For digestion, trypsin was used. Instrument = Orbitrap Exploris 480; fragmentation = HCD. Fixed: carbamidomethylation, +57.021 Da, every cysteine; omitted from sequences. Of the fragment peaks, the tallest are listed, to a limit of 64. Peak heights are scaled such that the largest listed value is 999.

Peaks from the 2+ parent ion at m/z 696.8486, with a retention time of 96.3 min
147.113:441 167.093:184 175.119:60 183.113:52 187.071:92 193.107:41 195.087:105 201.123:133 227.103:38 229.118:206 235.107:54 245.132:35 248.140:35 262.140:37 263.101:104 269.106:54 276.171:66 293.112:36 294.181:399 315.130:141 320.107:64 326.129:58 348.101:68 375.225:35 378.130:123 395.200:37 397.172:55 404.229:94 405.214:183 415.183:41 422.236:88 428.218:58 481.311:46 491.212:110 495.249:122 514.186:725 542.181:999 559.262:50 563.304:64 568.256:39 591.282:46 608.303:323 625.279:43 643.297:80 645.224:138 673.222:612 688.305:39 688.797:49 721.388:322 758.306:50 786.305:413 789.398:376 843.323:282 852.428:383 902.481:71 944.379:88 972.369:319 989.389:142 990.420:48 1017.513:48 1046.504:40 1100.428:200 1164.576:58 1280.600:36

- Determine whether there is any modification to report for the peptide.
  No, none to report.

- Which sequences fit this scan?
  IDFDLPESTLDK 0.99

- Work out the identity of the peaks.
  147.113 [y1]; 201.123 [a2]; 229.118 [b2]; 262.140 [y2]; 375.225 [y3]; 395.200 [y7^2]; 491.212 [b4]; 563.304 [y5]; 789.398 [y7]; 902.481 [y8]; 1017.513 [y9]; 1164.576 [y10]

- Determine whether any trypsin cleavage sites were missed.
  None.

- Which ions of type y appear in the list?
  y1, y2, y3, y5, y7, y8, y9 and y10.